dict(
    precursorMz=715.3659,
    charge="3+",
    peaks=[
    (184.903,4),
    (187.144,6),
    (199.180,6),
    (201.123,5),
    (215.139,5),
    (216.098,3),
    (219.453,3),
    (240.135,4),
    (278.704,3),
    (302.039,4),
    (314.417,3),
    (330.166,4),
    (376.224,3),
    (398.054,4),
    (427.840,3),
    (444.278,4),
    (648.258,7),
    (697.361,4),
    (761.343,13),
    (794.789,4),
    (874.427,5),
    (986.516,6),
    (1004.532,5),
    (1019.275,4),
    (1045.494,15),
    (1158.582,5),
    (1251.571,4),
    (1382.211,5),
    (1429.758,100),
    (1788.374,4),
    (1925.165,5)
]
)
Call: TLLDNTSQIIGNILENDDR 0.90
Formula: C89H150N26O35
Theoretical neutral mass: 2143.0757 Da
Error: +0.1 ppm
Share of listed intensity explained: 25%
Bonds covered: 6 of 18
From protein: Conserved oligomeric Golgi complex subunit 8 (COG8, Q04632)
Residues whose order the peaks leave open: T1-L2, L3-I9, G11-N12, E15-R19
Fragment assignments: y5 at 648.258 | y6 at 761.343 | y7 at 874.427 | y9 at 1045.494 | y10 at 1158.582 | b2 at 215.139 | b9 at 986.516 | a2 at 187.144

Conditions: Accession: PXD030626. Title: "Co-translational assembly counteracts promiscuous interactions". Material from Saccharomyces cerevisiae was analysed. Experimental condition: material: affinity pull-down eluate. Digestion of the proteins employed trypsin. These spectra were measured on Orbitrap Fusion Lumos. Fragment peaks have been charge-reduced to 1+ wherever their charge could be determined.